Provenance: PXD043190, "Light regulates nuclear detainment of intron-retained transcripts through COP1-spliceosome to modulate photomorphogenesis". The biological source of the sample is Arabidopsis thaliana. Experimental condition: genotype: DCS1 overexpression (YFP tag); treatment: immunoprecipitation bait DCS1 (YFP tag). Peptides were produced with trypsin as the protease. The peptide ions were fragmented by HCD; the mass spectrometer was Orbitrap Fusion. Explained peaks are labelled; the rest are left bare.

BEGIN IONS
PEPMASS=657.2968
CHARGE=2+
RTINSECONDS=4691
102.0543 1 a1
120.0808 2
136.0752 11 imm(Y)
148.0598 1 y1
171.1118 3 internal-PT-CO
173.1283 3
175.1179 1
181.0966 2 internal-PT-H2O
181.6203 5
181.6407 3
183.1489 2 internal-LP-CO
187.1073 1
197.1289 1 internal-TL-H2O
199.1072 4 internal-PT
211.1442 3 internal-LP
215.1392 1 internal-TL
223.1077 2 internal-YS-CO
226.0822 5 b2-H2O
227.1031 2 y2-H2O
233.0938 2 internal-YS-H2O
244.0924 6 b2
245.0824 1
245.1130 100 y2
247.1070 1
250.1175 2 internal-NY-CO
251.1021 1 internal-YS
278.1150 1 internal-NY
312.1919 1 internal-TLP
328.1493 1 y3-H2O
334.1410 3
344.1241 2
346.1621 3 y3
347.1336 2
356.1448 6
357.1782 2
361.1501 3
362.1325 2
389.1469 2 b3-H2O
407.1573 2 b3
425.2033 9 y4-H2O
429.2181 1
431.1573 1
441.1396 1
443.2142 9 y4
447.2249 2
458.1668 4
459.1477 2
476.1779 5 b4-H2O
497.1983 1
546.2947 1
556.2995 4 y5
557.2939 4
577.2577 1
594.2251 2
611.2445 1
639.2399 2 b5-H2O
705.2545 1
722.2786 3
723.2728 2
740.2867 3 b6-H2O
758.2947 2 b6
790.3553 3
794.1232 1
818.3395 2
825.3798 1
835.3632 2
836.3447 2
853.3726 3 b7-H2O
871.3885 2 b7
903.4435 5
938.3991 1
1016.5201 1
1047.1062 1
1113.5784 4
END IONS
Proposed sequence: ENYSYTLPTPE (prob. 0.99)
Elemental formula: C59H84N12O22 | Bonds covered: 7 of 10 | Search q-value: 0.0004 | Order not fixed by the main ion series: E1-N2, S4-T6